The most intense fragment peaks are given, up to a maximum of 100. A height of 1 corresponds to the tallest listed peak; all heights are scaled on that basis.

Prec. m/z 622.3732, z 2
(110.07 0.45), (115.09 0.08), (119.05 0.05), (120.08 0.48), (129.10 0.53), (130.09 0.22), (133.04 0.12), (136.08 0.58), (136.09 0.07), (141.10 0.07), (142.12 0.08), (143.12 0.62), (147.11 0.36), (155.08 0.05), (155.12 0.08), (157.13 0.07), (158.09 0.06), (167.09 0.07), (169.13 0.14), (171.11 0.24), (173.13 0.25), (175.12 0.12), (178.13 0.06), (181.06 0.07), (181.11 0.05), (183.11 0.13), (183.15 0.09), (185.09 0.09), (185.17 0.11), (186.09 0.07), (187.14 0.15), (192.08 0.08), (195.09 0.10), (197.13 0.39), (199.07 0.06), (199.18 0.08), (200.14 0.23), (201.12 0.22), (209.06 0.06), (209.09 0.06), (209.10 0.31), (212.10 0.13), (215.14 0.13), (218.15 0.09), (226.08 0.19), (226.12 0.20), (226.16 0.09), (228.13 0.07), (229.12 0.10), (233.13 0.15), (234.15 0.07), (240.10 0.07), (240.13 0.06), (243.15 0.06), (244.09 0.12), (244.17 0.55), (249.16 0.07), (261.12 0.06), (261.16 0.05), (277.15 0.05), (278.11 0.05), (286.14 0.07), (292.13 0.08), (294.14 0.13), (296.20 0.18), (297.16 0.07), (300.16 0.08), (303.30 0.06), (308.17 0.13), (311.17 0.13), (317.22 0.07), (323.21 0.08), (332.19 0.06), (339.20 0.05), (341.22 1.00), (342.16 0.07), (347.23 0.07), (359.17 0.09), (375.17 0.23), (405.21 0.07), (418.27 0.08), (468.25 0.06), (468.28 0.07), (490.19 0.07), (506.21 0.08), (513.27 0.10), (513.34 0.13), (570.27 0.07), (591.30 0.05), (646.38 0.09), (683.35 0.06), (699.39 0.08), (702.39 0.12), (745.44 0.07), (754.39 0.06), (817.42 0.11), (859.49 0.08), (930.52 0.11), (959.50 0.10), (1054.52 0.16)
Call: ITVANVDLALSK, probability 0.90
Monoisotopic mass: 1242.7184 Da | Precursor error: +10.8 ppm | Explained intensity: 19% | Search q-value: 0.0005 | Protein's organism: Mus musculus | Neutral mass: 1242.732 Da
Explained peaks: 129.10 -> y1-18 | 130.09 -> y1-17 | 147.11 -> y1 | 187.14 -> a2 | 197.13 -> b2-18 | 215.14 -> b2 | 234.15 -> y2 | 296.20 -> b3-18 | 347.23 -> y3 | 418.27 -> y4 | 513.34 -> y5-18 | 646.38 -> y6 | 745.44 -> y7 | 859.49 -> y8 | 930.52 -> y9
Further peaks fit a co-eluting peptide: AHVFDLAVNKYEAIC(cam)NQPVVAK (4+), giving 209.10 -> b2 | 218.15 -> y2 | 308.17 -> b3 | 317.22 -> y3 | 570.27 -> b5 | 683.35 -> b6 | 754.39 -> b7

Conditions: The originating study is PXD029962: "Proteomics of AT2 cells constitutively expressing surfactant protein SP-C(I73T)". Species: Mus musculus. Recorded for this sample: strain: C57BL/6J; material: isolated lung alveolar type 2 cells; genotype: wild type (WT/CreERT). Enzymatic digestion was performed using trypsin. Data were collected with HCD fragmentation on Q Exactive HF.